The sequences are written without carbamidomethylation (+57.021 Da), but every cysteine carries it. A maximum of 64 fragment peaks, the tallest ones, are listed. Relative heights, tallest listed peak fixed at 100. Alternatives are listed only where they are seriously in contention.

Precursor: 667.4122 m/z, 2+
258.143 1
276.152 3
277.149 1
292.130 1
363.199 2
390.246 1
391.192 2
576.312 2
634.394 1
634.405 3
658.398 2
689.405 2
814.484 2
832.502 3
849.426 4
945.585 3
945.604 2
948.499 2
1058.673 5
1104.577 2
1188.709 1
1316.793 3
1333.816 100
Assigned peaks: 1333.816 = parent | 1058.673 = b10 | 945.585 = b9 | 276.152 = y2 | 832.502 = b8 | 634.405 = b6 | 658.398 = parent-18^2 | 814.484 = b8-18 | 258.143 = y2-18
Candidate sequences:
  RGPIPLPTLIEK (good, 90%)
Modified residues: none
Formula: C62H108N16O16
Error: -2.3 ppm
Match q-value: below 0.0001
From protein: Small ribosomal subunit protein uS10 (rpsJ, B8H4D3)
Termini: one end was not made by the enzyme
Order not fixed by the main ion series: R1-L6, P7-T8, E11-K12

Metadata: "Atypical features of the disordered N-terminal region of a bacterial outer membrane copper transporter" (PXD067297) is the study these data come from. The origin of the sample is Caulobacter vibrioides NA1000. Sample details: strain: NA1000; medium: PYE. The sample was digested using trypsin. Spectrometer: timsTOF Pro.